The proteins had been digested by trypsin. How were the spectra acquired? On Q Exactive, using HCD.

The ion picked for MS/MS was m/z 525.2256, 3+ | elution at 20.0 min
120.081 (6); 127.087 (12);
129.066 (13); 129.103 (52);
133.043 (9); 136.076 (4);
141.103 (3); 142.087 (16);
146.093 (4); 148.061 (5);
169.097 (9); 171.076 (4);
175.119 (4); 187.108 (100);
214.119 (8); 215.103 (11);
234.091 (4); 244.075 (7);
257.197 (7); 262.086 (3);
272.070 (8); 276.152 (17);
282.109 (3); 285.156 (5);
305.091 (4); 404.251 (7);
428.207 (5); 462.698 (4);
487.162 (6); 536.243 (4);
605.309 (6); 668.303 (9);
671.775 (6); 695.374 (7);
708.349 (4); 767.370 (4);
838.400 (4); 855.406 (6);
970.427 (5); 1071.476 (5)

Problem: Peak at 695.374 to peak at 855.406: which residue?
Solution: The observed gap, 160.032, agrees with the residue mass of cysteine (C) with carbamidomethylation, 160.031.

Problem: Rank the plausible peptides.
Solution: DVQC[Carbamidomethyl]TDC[Carbamidomethyl]GSFKKE
Chance of being right: 99%

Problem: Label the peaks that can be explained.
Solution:
120.08 → imm(F)
133.04 → imm(C(cam))
148.06 → y1
187.11 → a2
215.10 → b2
234.09 → internal C[Carbamidomethyl]T-CO
244.08 → internal C[Carbamidomethyl]T-H2O
257.20 → internal KK
262.09 → internal C[Carbamidomethyl]T
276.15 → y2
305.09 → internal C[Carbamidomethyl]GS
404.25 → y3
428.21 → y7^2
536.24 → y9^2
671.78 → y11-NH3^2
695.37 → y6
855.41 → y7
970.43 → y8
1071.48 → y9

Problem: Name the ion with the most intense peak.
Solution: Assignment for m/z 187.108: a2, i.e. the first 2 residues (DV), charge 1+, minus CO.

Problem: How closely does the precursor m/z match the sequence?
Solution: Taking 525.2256 as the calculated m/z, the error equals +0.1 ppm.